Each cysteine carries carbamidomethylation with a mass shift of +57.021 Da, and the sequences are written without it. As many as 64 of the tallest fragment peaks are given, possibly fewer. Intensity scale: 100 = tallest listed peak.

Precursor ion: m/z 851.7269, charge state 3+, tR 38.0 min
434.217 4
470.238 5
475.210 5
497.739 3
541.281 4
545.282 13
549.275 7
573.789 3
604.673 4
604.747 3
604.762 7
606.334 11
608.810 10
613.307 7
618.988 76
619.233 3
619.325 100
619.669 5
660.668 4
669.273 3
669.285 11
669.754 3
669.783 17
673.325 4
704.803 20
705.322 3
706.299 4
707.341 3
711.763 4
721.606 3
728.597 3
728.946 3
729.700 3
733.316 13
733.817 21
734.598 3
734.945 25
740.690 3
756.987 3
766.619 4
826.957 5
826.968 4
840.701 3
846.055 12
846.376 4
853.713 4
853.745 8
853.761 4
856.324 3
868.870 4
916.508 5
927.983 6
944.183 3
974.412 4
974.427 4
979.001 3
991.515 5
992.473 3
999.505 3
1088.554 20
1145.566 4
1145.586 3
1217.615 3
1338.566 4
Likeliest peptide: SIEMHHE[Methyl]AMQEAGPGDNVGFNIR
Confidence: unlikely
Lower-ranked matches: SIE[Methyl]MHHEAMQEAGPGDNVGFNIR - unlikely
The fragments leave the site open.
Labelled peaks (best match):
mz,ion
606.334,y5
991.515,y9
1088.554,y10
1145.566,y11
608.810,y12++
673.325,y13++
475.210,b8++
604.762,b10++
669.285,b11++
704.803,b12++
733.316,b13++
974.427,b18++
846.055,prec-NH3+++
669.783,b11++ isotope
733.817,b13++ isotope

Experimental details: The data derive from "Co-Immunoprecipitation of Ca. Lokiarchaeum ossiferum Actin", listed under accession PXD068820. Sample species: Candidatus Lokiarchaeum ossiferum. Sample conditions: material: formaldehyde-crosslinked cell lysate; treatment: anti-Lokiactin antibody pull-down; extract: immunoprecipitation, on-bead digest. The protease here was trypsin. Mass spectrometer used: timsTOF HT.